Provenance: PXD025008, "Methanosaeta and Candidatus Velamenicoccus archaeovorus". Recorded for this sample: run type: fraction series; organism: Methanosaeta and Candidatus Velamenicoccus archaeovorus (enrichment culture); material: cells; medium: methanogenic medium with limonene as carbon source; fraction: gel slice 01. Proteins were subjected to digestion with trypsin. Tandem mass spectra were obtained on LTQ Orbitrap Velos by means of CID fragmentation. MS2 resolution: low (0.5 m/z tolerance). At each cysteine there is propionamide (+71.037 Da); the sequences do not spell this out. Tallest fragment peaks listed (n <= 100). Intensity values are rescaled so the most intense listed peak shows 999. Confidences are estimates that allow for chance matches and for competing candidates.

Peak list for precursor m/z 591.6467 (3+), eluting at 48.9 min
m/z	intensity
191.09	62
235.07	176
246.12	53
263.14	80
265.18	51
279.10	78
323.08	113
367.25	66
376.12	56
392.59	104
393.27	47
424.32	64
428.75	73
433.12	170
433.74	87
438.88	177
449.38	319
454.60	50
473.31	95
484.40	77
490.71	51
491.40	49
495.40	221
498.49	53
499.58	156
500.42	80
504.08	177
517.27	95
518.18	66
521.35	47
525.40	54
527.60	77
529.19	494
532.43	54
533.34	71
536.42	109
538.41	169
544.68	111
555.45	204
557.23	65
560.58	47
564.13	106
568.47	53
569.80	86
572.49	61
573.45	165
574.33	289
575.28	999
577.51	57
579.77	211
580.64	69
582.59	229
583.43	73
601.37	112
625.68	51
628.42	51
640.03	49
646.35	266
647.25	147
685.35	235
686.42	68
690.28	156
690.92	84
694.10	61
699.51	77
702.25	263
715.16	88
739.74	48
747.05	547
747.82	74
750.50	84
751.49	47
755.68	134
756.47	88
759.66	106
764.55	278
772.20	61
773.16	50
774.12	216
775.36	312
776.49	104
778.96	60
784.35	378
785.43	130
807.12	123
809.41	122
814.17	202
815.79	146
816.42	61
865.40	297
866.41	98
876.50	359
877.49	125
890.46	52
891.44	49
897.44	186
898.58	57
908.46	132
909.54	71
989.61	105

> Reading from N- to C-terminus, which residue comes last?
Lysine, symbol K.

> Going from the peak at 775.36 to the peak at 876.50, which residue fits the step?
gap=101.14; residue=threonine (T); residue mass=101.05

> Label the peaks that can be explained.
246.12 y2, 438.88 y8++, 449.38 b10++, 495.40 y9++, 517.27 y5, 555.45 b12-H2O++, 646.35 y6, 647.25 y6 isotope, 685.35 b8, 759.66 y15++, 764.55 b16++, 775.36 y7, 776.49 y7 isotope, 784.35 b9, 785.43 b9 isotope, 814.17 b17++, 876.50 y8, 877.49 y8 isotope, 897.44 b10, 898.58 b10 isotope, 989.61 y9

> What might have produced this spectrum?
AAIDSGAVVITEEDGVVK
Confidence: 0.99
Lower-ranked matches: none in contention

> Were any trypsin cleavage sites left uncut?
Missed cleavages: none.

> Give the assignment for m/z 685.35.
The peak at m/z 685.35 belongs to b8, i.e. the first 8 residues (AAIDSGAV), charge 1+.

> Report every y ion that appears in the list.
y2, y5, y6, y7, y8, y9 and y15.